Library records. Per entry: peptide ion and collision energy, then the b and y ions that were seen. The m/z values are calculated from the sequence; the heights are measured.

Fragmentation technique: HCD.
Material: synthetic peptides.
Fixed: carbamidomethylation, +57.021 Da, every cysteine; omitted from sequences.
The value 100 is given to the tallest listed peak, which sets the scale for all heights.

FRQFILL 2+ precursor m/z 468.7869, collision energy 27
132.102 51 y1
245.186 36 y2
290.156 3 b4++
346.698 9 b5++
403.240 4 b6++
432.235 6 b3
579.304 22 b4
692.388 100 b5
805.472 47 b6

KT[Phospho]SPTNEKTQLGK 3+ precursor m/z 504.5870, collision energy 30
147.113 31 y1
204.134 48 y2
273.666 4 y5++
310.116 15 b2
317.218 23 y3
337.713 13 y6++
397.148 2 b3
402.235 4 y7++
445.277 10 y4
459.256 12 y8++
509.780 8 y9++
534.242 4 b9++
546.325 83 y5
558.306 100 y10++
595.249 8 b5
598.271 8 b10++
601.822 96 y11++
654.813 4 b11++
674.420 33 y6
683.324 8 b12++
692.329 8 y12++
709.292 12 b6
803.462 15 y7
838.334 8 b7
917.505 15 y8
966.429 2 b8
1018.553 13 y9
1115.605 6 y10
1202.638 2 y11

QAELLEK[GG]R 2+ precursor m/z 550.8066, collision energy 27
175.119 11 y1
200.103 20 b2
329.146 19 b3
330.195 2 y4++
386.737 11 y5++
417.257 34 y2
451.259 4 y6++
486.777 3 y7++
546.299 100 y3
555.314 2 b5
659.383 96 y4
684.356 1 b6
772.468 45 y5
901.510 54 y6
926.494 2 b7
972.547 12 y7

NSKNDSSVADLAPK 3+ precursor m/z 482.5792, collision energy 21
244.166 13 y2
307.679 5 y6++
315.203 4 y3
323.643 7 b6++
357.213 15 y7++
367.159 5 b7++
400.729 4 y8++
416.693 5 b8++
428.287 9 y4
452.212 3 b9++
509.725 4 b10++
543.314 28 y5
559.247 4 b5
566.267 2 b11++
601.786 3 b12++
614.351 100 y6
622.828 6 y12++
646.279 9 b6
666.344 6 y13++
713.419 24 y7
733.311 31 b7
800.451 15 y8
832.380 6 b8

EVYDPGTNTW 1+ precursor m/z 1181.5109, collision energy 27
420.188 2 y3
507.209 6 b4
675.310 100 y6
762.330 9 b7
790.337 17 y7
876.373 5 b8
977.421 12 b9

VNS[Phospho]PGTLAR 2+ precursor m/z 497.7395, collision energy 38
175.119 21 y1
214.119 17 b2
246.156 10 y2
307.685 23 y6++
359.240 13 y3
381.117 5 b3
460.288 32 y4
517.309 43 y5
614.362 100 y6

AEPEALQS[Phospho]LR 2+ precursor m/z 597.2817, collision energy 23
175.119 2 y1
201.087 8 b2
288.203 1 y2
298.140 2 b3
455.201 2 y3
497.242 100 y8++
583.260 2 y4
611.304 1 b6
696.344 2 y5
767.381 4 y6
993.477 12 y8

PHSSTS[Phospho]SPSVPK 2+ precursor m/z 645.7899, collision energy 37
147.113 17 y1
235.119 65 b2
244.166 100 y2
322.151 3 b3
343.234 3 y3
391.178 2 y7++
409.183 3 b4
510.231 3 b5
527.319 6 y5
597.264 3 y11++
614.351 3 y6
1056.461 4 y10

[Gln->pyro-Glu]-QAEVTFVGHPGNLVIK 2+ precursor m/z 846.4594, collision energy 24
147.113 23 y1
183.076 1 b2
260.197 30 y2
312.119 10 b3
359.265 8 y3
411.187 17 b4
467.777 3 y9++
472.349 3 y4
512.235 42 b5
517.311 8 y10++
586.392 2 y5
590.846 19 y11++
643.414 3 y6
659.304 15 b6
667.330 12 b13++
690.904 16 y13++
716.865 3 b14++
740.466 98 y7
755.425 4 y14++
758.372 20 b7
815.393 8 b8
877.525 24 y8
934.547 100 y9
952.452 52 b9
1033.615 36 y10
1180.684 21 y11
1220.569 4 b12
1281.731 17 y12
1333.654 10 b13
1432.722 25 b14
1545.806 15 b15